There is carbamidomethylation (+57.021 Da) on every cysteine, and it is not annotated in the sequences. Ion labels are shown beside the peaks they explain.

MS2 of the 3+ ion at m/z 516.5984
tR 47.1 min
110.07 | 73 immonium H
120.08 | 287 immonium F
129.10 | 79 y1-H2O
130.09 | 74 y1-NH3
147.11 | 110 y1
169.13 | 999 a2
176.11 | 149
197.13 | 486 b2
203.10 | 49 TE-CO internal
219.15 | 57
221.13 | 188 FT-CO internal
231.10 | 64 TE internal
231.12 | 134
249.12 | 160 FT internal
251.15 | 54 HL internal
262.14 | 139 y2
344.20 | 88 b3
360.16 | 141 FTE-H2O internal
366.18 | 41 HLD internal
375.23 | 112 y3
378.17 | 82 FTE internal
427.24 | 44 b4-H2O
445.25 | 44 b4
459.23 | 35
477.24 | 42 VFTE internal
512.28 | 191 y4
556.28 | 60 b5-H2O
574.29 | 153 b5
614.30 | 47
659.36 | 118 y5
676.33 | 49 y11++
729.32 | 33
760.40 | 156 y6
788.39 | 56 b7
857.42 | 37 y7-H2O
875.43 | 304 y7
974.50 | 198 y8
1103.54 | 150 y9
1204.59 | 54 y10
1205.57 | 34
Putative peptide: PVFTEVDTFHLDK
Conf.: almost certain, 99%
Explained intensity: 91% | Bond coverage: 11 of 12 | Source protein: Protein Z-dependent protease inhibitor (SERPINA10, Q9UK55) | Position in protein: 248-260 | Measured neutral mass: 1546.773 Da | Residues whose order the peaks leave open: P1-V2

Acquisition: Biological source: Homo sapiens. MS/MS fragmentation: HCD.